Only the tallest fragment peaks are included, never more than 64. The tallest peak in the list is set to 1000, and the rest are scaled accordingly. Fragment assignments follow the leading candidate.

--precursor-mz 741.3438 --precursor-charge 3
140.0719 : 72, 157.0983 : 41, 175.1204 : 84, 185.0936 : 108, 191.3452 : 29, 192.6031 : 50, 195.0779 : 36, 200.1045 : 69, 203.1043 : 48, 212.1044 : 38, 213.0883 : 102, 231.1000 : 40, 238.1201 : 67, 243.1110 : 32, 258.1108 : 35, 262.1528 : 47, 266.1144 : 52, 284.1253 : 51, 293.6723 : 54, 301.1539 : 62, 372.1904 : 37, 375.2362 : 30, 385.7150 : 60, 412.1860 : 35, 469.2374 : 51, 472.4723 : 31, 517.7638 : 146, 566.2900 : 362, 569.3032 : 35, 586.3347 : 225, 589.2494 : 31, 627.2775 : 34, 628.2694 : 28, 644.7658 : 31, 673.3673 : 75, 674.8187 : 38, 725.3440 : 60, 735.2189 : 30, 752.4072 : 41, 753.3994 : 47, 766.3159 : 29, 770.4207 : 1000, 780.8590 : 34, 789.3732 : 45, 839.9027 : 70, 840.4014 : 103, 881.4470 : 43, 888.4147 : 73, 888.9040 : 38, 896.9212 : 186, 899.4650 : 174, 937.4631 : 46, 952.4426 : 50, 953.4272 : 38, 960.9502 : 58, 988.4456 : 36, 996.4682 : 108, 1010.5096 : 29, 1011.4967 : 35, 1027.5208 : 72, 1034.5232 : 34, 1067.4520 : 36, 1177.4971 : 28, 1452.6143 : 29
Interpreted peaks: none made
Proposed sequence: no peptide assigned

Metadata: The sample derives from Homo sapiens. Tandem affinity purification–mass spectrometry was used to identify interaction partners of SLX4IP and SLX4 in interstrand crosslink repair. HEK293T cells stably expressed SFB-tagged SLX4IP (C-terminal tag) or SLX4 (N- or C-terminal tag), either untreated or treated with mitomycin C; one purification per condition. Recorded for this sample: strain: HEK293T; material: cells; treatment: untreated; extract: tandem affinity purification (streptavidin and S-protein beads). Cleaved with trypsin. Spectra were recorded on Q Exactive using HCD fragmentation.